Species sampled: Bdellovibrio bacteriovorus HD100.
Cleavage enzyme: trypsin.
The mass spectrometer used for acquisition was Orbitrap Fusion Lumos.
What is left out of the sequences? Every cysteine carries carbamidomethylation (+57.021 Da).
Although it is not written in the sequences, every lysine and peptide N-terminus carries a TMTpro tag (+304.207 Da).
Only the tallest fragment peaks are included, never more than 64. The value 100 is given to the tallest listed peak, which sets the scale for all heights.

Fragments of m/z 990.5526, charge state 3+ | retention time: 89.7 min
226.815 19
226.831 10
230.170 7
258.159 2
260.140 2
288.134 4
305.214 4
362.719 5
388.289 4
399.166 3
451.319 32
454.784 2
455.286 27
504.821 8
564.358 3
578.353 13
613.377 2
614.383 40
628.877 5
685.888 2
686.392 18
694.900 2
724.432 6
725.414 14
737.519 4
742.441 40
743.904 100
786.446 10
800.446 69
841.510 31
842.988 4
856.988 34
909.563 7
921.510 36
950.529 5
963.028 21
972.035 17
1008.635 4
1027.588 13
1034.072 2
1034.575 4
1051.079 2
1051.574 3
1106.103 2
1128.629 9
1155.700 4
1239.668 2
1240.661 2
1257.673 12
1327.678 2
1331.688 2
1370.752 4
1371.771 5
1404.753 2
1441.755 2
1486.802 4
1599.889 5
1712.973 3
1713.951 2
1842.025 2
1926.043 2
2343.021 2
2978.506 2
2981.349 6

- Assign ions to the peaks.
  y1 +K (451.319), y2 +Y (614.383), y3 +Q (742.441), y4 +V (841.510), y5 +W (1027.588), y6 +T (1128.629), y7 +E (1257.673), y8 +I (1370.752), y8++ (685.888), b1 +K (737.519), b3 +GD (909.563), b3++ (455.286), b4 +V (1008.635), b4++ (504.821), b5 +F (1155.700), b5++ (578.353), b6++ +T (628.877), b7 +D (1371.771), b7++ (686.392), b8 +D (1486.802), b8++ (743.904), b9 +L (1599.889), b9++ (800.446), b10 +I (1712.973), b10++ (856.988), b11 +E (1842.025), b11++ (921.510), b12++ +T (972.035), y3-H2O (724.432), y3-NH3 (725.414), y7-H2O (1239.668), y7-NH3 (1240.661), b12-NH3 (1926.043), b12-H2O++ (963.028), b14-NH3++ (1106.103), int TW-CO (260.140), int TW (288.134), intact tag (305.214)

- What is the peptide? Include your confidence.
  1. KGDVFTDDLIETWVQYK (confidence 0.99)

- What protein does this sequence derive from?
  Glutamine synthetase (glnA, Q6MR33), residues 431 to 447.